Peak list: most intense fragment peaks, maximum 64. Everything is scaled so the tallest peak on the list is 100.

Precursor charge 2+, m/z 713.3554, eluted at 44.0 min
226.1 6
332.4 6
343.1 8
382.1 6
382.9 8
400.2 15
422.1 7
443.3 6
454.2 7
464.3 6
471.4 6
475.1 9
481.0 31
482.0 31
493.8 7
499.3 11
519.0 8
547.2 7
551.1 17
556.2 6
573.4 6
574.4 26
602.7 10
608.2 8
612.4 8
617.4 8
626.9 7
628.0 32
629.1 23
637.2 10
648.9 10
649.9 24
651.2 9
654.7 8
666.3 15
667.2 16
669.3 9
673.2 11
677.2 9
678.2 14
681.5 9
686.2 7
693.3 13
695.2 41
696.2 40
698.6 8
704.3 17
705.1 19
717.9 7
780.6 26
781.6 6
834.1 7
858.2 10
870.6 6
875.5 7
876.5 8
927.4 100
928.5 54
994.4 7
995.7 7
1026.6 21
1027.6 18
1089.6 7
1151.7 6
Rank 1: VGNEVFNDYLQK
Conf.: almost certain, 99%
Close rivals: none in contention
Monoisotopic mass: 1424.6936 Da
Precursor mass error: +1.9 ppm
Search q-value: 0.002
Labelled peaks:
226.1 6 unassigned
332.4 6 unassigned
343.1 8 unassigned
382.1 6 b4-H2O+
382.9 8 unassigned
400.2 15 b4+
422.1 7 unassigned
443.3 6 unassigned
454.2 7 unassigned
464.3 6 y7++
471.4 6 a5+
475.1 9 unassigned
481.0 31 unassigned
482.0 31 unassigned
493.8 7 unassigned
499.3 11 b5+
519.0 8 unassigned
547.2 7 unassigned
551.1 17 y4+
556.2 6 unassigned
573.4 6 unassigned
574.4 26 unassigned
602.7 10 unassigned
608.2 8 unassigned
612.4 8 unassigned
617.4 8 unassigned
626.9 7 unassigned
628.0 32 unassigned
629.1 23 unassigned
637.2 10 unassigned
648.9 10 unassigned
649.9 24 unassigned
651.2 9 unassigned
654.7 8 unassigned
666.3 15 y5+
667.2 16 unassigned
669.3 9 unassigned
673.2 11 unassigned
677.2 9 unassigned
678.2 14 unassigned
681.5 9 unassigned
686.2 7 unassigned
693.3 13 unassigned
695.2 41 unassigned
696.2 40 unassigned
698.6 8 unassigned
704.3 17 precursor-H2O++
705.1 19 unassigned
717.9 7 unassigned
780.6 26 y6+
781.6 6 y6+ isotope
834.1 7 unassigned
858.2 10 b8-NH3+
870.6 6 unassigned
875.5 7 b8+
876.5 8 unassigned
927.4 100 y7+
928.5 54 y7+ isotope
994.4 7 unassigned
995.7 7 unassigned
1026.6 21 y8+
1027.6 18 unassigned
1089.6 7 unassigned
1151.7 6 b10+

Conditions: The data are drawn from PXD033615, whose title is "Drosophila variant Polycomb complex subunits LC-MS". Recorded for this sample: organism: Drosophila melanogaster; material: embryo nuclear extract; time: 12 to 24 h embryos; treatment: bait Pcl; genotype: BioTAP-tagged transgenic line; method: BioTAP-XL affinity purification. The protease here was trypsin. Fragmentation was carried out by CID. Fragments were measured at unit resolution, so match them within 0.5 m/z.